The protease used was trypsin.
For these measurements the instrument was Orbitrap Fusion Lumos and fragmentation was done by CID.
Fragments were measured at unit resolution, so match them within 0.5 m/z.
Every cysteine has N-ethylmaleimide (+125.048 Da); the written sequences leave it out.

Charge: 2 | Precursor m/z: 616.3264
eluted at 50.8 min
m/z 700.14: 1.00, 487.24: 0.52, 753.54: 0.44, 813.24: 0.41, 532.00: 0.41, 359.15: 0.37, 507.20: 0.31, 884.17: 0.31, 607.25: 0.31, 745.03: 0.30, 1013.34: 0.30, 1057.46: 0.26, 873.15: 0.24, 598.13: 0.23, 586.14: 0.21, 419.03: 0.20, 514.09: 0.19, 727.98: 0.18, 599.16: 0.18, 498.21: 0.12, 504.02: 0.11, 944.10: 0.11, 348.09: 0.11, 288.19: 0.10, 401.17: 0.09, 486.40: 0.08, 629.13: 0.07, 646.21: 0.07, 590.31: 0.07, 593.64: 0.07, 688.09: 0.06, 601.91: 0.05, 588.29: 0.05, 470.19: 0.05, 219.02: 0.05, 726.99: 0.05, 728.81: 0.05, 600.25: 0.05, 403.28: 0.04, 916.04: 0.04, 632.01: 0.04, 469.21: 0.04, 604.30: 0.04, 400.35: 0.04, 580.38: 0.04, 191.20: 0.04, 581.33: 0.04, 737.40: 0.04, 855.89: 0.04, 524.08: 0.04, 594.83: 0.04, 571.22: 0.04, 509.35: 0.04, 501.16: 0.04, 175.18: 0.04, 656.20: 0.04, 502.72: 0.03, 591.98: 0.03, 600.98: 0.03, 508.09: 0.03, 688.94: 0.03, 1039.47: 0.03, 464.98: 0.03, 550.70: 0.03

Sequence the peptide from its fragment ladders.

Precursor (2+) at m/z 616.3264: neutral mass 1230.638 Da.

The y-ion series, read from the C-terminus, with a start of 19.018 (water plus a proton):
y2 288.19: +269.17 = a gap (could be L/I + R, in either order)
y3 359.15: +70.96 = A
y4 487.24: +128.09 = K/Q
y5 586.14: +98.90 = V
y6 700.14: +114.00 = N
y7 813.24: +113.10 = L/I
y8 884.17: +70.93 = A
y9 1013.34: +129.17 = E
Step from the final y ion to the whole peptide (MH+): 218.31 = a gap (could be A + F, or A + M(+15.99), or M + S, in either order)

b ladder as read from the N-terminus, with a proton (1.007) as the base:
b2 219.02: +218.01 = a gap (could be A + F, or A + M(+15.99), or M + S, in either order)
b3 348.09: +129.07 = E
b4 419.03: +70.94 = A
b5 532.00: +112.97 = L/I
b6 646.21: +114.21 = N
b7 745.03: +98.82 = V
b8 873.15: +128.12 = K/Q
b9 944.10: +70.95 = A
b10 1057.46: +113.36 = L/I
Between the last b ion and the whole peptide (MH+ - H2O): 156.17 = R

That gives (218.01 Da)EALNV(K/Q)ALR; these steps do not settle the rest. Any L could be I.

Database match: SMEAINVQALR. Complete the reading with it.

SM accounts for the 218.01 gap (calc. 218.073).
Calculated mass 1230.639 Da; observed 1230.638 Da.

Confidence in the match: firm
Marked peaks:
288.19: y2+
359.15: y3+
487.24: y4+
586.14: y5+
700.14: y6+
813.24: y7+
884.17: y8+
1013.34: y9+
507.20: y9++
219.02: b2+
348.09: b3+
419.03: b4+
532.00: b5+
646.21: b6+
745.03: b7+
873.15: b8+
944.10: b9+
1057.46: b10+
498.21: y9-H2O++
401.17: b4-H2O+
514.09: b5-H2O+
629.13: b6-NH3+
726.99: b7-H2O+
727.98: b7-NH3+
504.02: a5+
607.25: prec-H2O++
728.81: b7-NH3+ 13C